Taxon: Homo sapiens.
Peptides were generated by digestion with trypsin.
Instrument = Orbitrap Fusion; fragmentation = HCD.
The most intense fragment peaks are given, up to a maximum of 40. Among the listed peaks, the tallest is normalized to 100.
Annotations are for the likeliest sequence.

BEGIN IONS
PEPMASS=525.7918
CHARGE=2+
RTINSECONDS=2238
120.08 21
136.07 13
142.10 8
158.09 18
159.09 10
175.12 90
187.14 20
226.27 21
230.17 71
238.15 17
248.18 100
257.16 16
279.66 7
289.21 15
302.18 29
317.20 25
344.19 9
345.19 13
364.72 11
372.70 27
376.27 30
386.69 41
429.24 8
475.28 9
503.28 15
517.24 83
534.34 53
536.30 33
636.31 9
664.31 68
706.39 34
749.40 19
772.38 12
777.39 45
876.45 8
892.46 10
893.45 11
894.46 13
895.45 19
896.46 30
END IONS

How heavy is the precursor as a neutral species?
It comes to 1049.569 Da, via (m/z − 1.00728) × 2.

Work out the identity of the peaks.
immonium F	120.08
y1-NH3	158.09
y1	175.12
intact tag	230.17
y2-NH3	257.16
a1	317.20
b1	345.19
b3	517.24
y4	534.34
b4	664.31
y6	706.39
a5	749.40
b5	777.39

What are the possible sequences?
(tmt)-DGDFLVR
Conf.: confident, 99%

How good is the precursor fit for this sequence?
Compared with the calculated m/z (525.7927), the error amounts to -1.7 ppm.

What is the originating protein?
SHC-transforming protein 2 (SHC2, P98077), residues 504 to 510; number of other genes with the same peptide: 3.

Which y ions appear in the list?
y1, y4 and y6.

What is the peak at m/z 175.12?
That peak, m/z 175.12, is y1: the last residue (R), charge 1+.